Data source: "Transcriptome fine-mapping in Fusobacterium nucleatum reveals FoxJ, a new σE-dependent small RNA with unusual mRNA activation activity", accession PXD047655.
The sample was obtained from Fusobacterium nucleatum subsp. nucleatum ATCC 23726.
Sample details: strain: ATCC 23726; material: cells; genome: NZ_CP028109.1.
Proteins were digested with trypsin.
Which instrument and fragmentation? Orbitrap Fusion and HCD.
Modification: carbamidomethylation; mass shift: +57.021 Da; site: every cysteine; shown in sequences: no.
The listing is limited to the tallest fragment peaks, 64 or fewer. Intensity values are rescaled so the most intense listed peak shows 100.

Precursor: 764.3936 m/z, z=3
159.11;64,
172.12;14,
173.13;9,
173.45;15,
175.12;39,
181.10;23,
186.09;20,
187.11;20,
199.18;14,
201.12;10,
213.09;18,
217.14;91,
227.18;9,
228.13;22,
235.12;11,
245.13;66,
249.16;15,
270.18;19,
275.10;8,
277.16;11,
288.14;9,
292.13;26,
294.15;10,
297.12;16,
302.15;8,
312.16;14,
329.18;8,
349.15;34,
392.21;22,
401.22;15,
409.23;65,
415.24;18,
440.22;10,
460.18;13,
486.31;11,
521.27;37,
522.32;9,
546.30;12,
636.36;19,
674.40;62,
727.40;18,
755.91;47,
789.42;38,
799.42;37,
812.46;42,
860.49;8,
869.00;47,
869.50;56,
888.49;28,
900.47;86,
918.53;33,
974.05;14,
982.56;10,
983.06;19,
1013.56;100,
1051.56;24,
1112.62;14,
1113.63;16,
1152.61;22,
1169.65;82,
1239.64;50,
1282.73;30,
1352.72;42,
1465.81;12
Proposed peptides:
#1 SVYQGQYILSTYVDGSLNRK 90%
Elemental formula: C102H159N27O33 | Monoisotopic mass: 2290.1594 Da | Bonds covered: 9 of 19 | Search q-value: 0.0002 | Taxon: Fusobacterium nucleatum | Precursor neutral mass: 2290.159 Da | Order not fixed by the main ion series: S1-V2, Y3-Y7, G15-K20
Fragment matches:
159.11;64 (a2),
172.12;14 (unknown),
173.13;9 (unknown),
173.45;15 (unknown),
175.12;39 (unknown),
181.10;23 (unknown),
186.09;20 (unknown),
187.11;20 (b2),
199.18;14 (unknown),
201.12;10 (unknown),
213.09;18 (unknown),
217.14;91 (unknown),
227.18;9 (unknown),
228.13;22 (unknown),
235.12;11 (unknown),
245.13;66 (unknown),
249.16;15 (unknown),
270.18;19 (unknown),
275.10;8 (unknown),
277.16;11 (unknown),
288.14;9 (unknown),
292.13;26 (unknown),
294.15;10 (unknown),
297.12;16 (unknown),
302.15;8 (unknown),
312.16;14 (unknown),
329.18;8 (unknown),
349.15;34 (YQG internal),
392.21;22 (unknown),
401.22;15 (unknown),
409.23;65 (unknown),
415.24;18 (unknown),
440.22;10 (unknown),
460.18;13 (unknown),
486.31;11 (unknown),
521.27;37 (unknown),
522.32;9 (unknown),
546.30;12 (unknown),
636.36;19 (unknown),
674.40;62 (y6),
727.40;18 (unknown),
755.91;47 (unknown),
789.42;38 (y7),
799.42;37 (unknown),
812.46;42 (unknown),
860.49;8 (unknown),
869.00;47 (unknown),
869.50;56 (unknown),
888.49;28 (y8),
900.47;86 (unknown),
918.53;33 (unknown),
974.05;14 (unknown),
982.56;10 (unknown),
983.06;19 (unknown),
1013.56;100 (unknown),
1051.56;24 (y9),
1112.62;14 (unknown),
1113.63;16 (unknown),
1152.61;22 (y10),
1169.65;82 (unknown),
1239.64;50 (y11),
1282.73;30 (unknown),
1352.72;42 (y12),
1465.81;12 (y13)
Probably mixed in: MLIGVLTYNIPHR/2 at m/z 763.93, with 175.12 y1; 245.13 b2; 409.23 y3; 415.24 b4; 522.32 y4; 636.36 y5; 799.42 y6; 900.47 y7; 1013.56 y8; 1112.62 y9; 1169.65 y10; 1282.73 y11